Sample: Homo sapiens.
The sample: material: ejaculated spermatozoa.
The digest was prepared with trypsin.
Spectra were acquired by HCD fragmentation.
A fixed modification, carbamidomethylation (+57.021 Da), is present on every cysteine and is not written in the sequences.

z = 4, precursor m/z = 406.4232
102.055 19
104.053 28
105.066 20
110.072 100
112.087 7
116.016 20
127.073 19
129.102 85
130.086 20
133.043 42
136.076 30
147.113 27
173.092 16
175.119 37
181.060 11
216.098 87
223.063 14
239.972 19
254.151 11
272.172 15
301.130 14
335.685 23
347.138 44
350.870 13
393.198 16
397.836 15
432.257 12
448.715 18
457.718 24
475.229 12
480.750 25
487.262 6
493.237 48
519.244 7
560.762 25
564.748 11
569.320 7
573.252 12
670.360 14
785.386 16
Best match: SQMMCAEDTHREK 99%
Monoisotopic mass: 1621.6647 Da; Precursor error: -0.6 ppm; Measured neutral mass: 1621.664 Da; Residues the ladder does not order: S1-Q2, R11-E12
Fragment annotation: 102.055 (immonium E), 104.053 (immonium M), 110.072 (immonium H), 112.087 (immonium R-NH3), 129.102 (y1-H2O), 130.086 (y1-NH3), 133.043 (immonium C(cam)), 147.113 (y1), 216.098 (b2), 335.685 (y5²⁺), 347.138 (b3), 393.198 (y6²⁺), 432.257 (y3), 448.715 (y7-H2O²⁺), 457.718 (y7²⁺), 493.237 (y8²⁺), 569.320 (y4), 573.252 (y9²⁺), 670.360 (y5), 785.386 (y6)